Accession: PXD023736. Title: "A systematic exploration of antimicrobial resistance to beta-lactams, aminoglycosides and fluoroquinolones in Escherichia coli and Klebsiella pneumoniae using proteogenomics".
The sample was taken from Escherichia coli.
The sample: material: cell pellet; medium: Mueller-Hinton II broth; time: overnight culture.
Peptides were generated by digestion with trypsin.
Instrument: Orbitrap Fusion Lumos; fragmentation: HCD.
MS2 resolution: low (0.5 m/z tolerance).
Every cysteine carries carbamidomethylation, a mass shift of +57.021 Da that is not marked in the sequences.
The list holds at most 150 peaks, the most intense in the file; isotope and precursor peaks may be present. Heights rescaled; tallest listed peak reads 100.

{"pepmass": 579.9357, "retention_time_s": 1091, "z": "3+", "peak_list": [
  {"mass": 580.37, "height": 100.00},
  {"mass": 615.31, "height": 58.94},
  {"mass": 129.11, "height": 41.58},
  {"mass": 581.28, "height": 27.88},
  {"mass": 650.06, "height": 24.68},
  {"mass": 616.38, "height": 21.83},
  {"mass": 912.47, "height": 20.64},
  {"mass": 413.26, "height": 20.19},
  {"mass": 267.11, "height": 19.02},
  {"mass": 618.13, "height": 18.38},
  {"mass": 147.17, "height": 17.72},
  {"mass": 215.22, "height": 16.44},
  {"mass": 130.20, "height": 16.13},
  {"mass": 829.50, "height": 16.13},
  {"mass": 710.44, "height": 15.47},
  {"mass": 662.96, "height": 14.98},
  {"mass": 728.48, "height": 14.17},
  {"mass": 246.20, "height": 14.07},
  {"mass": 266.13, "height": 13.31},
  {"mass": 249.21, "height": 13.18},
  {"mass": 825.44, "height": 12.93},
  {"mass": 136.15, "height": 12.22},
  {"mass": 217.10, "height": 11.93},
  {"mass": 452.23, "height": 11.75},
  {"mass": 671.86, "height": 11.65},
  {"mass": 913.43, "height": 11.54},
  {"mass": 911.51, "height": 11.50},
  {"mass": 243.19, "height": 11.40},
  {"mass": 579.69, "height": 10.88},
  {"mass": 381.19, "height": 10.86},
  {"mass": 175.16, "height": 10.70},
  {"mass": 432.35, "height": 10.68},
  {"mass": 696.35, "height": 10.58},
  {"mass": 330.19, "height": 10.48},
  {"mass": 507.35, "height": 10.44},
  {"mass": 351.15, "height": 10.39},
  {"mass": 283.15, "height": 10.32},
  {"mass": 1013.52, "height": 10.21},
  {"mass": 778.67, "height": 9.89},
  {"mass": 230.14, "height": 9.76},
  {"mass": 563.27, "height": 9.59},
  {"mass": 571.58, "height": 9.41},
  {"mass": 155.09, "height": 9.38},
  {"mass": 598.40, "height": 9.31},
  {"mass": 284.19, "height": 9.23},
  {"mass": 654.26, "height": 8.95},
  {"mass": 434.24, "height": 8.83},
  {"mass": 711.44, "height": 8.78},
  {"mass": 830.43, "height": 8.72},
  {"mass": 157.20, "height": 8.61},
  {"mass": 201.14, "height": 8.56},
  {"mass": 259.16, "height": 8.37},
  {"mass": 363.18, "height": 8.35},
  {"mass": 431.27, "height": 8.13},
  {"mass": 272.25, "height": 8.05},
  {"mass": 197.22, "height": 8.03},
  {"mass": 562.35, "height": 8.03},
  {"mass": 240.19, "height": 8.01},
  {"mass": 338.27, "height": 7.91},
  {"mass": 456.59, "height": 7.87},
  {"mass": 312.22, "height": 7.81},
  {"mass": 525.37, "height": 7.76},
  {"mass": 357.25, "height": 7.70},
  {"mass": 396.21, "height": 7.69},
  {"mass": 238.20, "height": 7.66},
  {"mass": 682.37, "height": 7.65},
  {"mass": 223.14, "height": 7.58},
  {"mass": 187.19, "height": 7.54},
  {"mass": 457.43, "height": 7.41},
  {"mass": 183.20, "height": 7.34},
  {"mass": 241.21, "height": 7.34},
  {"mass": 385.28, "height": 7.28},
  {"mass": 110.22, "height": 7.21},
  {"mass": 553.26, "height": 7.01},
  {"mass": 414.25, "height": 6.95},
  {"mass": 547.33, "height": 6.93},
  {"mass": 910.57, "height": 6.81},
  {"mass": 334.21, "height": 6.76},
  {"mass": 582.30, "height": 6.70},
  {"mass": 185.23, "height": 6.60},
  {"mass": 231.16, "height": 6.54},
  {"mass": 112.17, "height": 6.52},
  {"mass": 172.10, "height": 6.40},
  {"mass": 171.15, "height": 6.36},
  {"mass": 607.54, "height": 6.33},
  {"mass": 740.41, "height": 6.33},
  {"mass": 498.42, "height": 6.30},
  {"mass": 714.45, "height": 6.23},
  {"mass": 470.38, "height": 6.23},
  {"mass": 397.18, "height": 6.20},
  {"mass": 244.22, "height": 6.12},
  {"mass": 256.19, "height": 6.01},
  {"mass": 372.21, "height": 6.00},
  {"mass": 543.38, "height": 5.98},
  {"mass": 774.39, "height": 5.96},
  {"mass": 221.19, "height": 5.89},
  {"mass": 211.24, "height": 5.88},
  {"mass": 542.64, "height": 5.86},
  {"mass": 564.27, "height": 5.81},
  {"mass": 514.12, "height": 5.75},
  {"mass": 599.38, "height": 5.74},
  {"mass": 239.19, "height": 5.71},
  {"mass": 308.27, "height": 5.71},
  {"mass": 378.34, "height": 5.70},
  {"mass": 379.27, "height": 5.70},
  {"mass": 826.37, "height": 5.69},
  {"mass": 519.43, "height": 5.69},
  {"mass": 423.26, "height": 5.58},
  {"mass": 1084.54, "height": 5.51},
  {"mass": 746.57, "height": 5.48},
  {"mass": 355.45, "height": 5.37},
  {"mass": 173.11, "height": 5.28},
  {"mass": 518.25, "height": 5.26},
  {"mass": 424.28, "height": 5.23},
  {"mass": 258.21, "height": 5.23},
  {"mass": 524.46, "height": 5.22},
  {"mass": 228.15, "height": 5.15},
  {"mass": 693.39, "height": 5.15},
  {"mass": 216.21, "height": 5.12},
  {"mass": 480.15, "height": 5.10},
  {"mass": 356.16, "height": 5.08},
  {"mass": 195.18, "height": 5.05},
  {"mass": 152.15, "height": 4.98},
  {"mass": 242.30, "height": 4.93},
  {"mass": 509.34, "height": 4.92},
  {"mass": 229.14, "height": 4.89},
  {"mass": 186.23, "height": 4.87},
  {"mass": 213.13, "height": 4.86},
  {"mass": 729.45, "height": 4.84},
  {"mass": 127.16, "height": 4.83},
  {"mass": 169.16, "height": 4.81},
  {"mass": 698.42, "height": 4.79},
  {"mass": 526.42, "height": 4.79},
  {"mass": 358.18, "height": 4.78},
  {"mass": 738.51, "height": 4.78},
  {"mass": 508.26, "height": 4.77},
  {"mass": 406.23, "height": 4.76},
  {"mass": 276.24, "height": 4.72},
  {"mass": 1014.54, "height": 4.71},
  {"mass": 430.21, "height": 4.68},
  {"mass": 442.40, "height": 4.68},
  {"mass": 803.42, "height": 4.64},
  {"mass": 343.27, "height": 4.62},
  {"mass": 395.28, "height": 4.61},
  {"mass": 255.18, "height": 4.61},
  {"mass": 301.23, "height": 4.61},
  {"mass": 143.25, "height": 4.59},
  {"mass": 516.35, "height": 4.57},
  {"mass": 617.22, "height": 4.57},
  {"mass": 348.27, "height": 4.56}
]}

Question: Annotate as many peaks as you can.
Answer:
y1 147.17
y2 276.24
y3 432.35
y4 547.33
y5 710.44
y6 825.44
y7 912.47
y8 1013.52
y9 1084.54
y10^2+ 607.54
y11^2+ 671.86
y12^2+ 728.48
b1 155.09
b2 283.15
b3 396.21
b4 525.37
y1-H2O 129.11
a1 127.16
a2 255.18
y8^2+ or b4-H2O 507.35
immonium Y 136.15
y5 M+1 711.44
y8 M+1 1014.54

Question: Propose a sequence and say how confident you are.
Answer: (+26.02)-QQIEEATSDYDREK (confidence 0.90)

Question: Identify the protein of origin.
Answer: Chaperonin GroEL (groEL, P0A6F7), residues 351 to 364.

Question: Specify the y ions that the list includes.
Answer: y1, y2, y3, y4, y5, y6, y7, y8, y9, y10, y11 and y12.

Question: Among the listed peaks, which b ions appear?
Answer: b1, b2, b3 and b4.

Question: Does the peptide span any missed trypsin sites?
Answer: 1, C-terminal to R12.